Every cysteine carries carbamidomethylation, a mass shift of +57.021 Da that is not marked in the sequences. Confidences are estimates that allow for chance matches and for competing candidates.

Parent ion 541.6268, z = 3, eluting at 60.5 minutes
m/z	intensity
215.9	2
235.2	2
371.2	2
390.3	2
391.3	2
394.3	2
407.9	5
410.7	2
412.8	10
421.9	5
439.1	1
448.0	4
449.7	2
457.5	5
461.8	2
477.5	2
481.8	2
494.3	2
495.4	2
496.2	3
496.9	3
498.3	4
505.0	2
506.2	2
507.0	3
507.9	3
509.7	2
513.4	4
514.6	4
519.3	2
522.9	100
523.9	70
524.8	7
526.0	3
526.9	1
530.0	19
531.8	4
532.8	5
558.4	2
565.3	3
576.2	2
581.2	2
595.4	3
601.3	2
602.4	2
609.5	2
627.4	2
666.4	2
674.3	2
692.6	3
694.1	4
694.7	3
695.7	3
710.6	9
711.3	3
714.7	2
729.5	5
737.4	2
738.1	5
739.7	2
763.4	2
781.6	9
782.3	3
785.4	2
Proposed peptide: SKPDLSTLADTSFIK
Estimated confidence: 0.99
PTMs: none
Elemental formula: C72H119N17O25
Calculated monoisotopic mass: 1621.8563 Da
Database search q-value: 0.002
Observed mass: 1621.859 Da
Order taken from the database: S1-T7, S12-K15
Fragment assignments: b8-H2O²⁺ at 412.8, y7 at 781.6, y6 at 710.6, b7 at 729.5, b9²⁺ at 457.5, b8²⁺ at 421.9, y8²⁺ at 448.0, y5 at 595.4, y4 at 494.3

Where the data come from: Proteins were proteolysed with trypsin. The instrument was LTQ Orbitrap Elite. Fragment m/z values are accurate only to about 0.5.